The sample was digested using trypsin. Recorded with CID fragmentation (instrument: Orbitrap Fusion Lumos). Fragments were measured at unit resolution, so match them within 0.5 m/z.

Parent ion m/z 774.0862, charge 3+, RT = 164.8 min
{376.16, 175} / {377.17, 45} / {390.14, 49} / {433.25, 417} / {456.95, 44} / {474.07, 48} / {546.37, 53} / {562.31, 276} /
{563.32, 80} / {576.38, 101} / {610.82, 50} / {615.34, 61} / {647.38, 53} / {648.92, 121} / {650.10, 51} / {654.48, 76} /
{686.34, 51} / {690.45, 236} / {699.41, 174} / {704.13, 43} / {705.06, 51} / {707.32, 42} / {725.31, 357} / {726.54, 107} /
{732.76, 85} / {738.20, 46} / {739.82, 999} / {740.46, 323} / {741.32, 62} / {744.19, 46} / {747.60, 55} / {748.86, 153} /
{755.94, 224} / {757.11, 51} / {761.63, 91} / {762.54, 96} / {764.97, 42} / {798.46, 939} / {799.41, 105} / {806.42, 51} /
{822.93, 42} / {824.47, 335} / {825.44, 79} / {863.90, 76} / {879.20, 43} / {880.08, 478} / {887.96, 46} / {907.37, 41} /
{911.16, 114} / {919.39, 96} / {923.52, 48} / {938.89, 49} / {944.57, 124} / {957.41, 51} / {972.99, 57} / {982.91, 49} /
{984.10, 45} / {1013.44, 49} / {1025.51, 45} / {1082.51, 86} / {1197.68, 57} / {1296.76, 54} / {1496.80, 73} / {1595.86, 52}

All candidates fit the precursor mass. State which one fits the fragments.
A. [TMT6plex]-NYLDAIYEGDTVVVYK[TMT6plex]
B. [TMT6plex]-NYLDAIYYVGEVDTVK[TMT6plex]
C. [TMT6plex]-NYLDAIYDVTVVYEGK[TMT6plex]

Best fit: C
Series b and y, matched ions: 5 for A, 6 for B and 14 for C.

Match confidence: 99%
Matched peaks: b11-H2O++ at 739.82, b12++ at 798.46, b13++ at 880.08, y2 at 433.25, y4 at 725.31, y5 at 824.47, y3 at 562.31, b10-H2O++ at 690.45, y1 at 376.16, b10++ at 699.41, b11++ or y11-H2O++ at 748.86, b14++ at 944.57, b9++ at 648.92, b6 at 919.39, b7 at 1082.51, y3 isotope at 563.32, y5 isotope at 825.44, b8 at 1197.68, b15++ at 972.99, b9 at 1296.76, b12 at 1595.86, y9-H2O++ at 610.82, y6 at 923.52, y1 isotope at 377.17, y14++ at 907.37